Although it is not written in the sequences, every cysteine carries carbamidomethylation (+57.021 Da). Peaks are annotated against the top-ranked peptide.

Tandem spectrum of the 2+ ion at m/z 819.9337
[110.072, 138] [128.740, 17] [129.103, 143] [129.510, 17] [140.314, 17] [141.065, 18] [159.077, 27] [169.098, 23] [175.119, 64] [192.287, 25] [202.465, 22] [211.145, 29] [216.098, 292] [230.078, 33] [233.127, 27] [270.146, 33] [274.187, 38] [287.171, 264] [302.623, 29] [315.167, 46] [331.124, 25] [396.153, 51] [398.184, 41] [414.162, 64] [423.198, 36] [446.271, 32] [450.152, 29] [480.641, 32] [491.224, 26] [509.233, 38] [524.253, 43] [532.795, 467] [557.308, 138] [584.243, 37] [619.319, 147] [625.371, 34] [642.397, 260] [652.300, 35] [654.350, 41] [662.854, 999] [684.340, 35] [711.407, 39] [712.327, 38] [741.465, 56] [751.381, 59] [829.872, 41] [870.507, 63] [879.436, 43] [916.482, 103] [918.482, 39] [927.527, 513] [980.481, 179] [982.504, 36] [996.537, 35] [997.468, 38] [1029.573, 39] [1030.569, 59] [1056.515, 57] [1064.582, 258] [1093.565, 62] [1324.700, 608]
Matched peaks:
175.119 y1 +R
446.271 y4 +SLA
642.397 y6 +PV
741.465 y7 +V
870.507 y8 +E
927.527 y9 +G
1064.582 y10 +H
532.795 y10²⁺
1324.700 y12 +PY
662.854 y12²⁺
159.077 b2 +SA
216.098 b3 +G
315.167 b4 +V
997.468 b10
625.371 y6-NH3
654.350 y12-NH3²⁺
141.065 b2-H2O
287.171 a4
398.184 internal PYH
423.198 internal HGEV
584.243 internal PYHGE
110.072 Imm-H
Peptide call: SAGVPYHGEVPVSLAR
Match probability: 0.99
Backbone bonds with an ion: 10 of 15
Source protein: Spectrin beta chain, non-erythrocytic 2 (SPTBN2, O15020)
Position in protein: 2265-2280
Organism: Homo sapiens

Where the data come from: The analysed material came from Homo sapiens. Fragmentation method: HCD.